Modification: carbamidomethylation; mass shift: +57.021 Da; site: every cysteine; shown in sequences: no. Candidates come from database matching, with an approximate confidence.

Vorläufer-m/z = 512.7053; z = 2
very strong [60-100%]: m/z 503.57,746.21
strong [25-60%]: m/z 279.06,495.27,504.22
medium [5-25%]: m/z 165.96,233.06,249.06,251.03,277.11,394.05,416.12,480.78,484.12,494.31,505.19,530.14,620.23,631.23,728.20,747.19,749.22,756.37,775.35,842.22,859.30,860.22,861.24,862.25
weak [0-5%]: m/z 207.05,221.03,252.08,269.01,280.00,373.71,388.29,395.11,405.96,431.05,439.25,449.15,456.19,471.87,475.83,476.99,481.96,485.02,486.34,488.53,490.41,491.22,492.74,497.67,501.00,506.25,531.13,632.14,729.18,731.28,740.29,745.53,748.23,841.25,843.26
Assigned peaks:
165.96 y1
251.03 a2
279.06 y2 or b2
394.05 b3
395.11 b3 isotope
416.12 y3
503.57 prec-H2O 2+
530.14 y4
531.13 y4 isotope
631.23 y5
632.14 y5 isotope
746.21 y6
747.19 y6 isotope
841.25 b7-H2O
842.22 b7-NH3
859.30 b7
860.22 b7 isotope
861.24 y7
862.25 y7 isotope
Peptide candidates:
* YDDTNHIM[Oxidation] (0.99)
Modified residues: oxidation on M8
Molecular formula: C42H61N11O17S
Calculated monoisotopic mass: 1023.3968 Da
Mass error: -0.7 ppm
Intensity explained: 57%
Bond coverage: 6 of 7
Observed mass: 1023.396 Da
Cleavage: one end was not made by the enzyme

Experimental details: Sample details: run type: standard; material: synthetic tryptic peptide pool. Note that the data were acquired on Orbitrap Fusion ETD with CID fragmentation. The fragment scans are low resolution (about ±0.5 m/z). Sample: chemically synthesised peptides.